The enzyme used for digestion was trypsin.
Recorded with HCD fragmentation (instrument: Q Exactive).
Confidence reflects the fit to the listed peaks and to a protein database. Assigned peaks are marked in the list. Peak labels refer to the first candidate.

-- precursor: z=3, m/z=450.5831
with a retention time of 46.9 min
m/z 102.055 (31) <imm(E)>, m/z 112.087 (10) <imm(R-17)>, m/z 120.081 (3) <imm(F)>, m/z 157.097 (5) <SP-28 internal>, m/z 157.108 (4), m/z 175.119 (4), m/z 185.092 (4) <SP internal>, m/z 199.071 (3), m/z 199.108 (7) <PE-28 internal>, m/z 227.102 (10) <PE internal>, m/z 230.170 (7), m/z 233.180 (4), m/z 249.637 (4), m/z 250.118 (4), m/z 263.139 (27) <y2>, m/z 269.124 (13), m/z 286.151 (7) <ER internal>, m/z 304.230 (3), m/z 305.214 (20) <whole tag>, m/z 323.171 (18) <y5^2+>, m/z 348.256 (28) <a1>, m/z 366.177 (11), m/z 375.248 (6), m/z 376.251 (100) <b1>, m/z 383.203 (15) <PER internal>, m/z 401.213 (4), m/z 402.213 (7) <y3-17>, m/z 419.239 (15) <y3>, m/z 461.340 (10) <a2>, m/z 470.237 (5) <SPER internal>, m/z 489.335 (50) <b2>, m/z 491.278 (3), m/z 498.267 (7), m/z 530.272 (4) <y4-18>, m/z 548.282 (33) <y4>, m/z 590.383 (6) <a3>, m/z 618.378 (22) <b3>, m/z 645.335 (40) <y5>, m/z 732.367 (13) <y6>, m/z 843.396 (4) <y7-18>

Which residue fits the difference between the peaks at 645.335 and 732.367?
Observed difference: 87.032. Matching residue: serine (S). Residue mass: 87.032.

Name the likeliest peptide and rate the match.
[TMTpro]-ALESPERPF
Conf.: 99%

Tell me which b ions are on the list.
b1, b2 and b3.

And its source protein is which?
Phosphoglycerate kinase 1 (PGK1, P00558), residues 200 to 208.

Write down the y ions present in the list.
y2, y3, y4, y5 and y6.

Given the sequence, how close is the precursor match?
-2.7 ppm, based on a calculated m/z of 450.5843.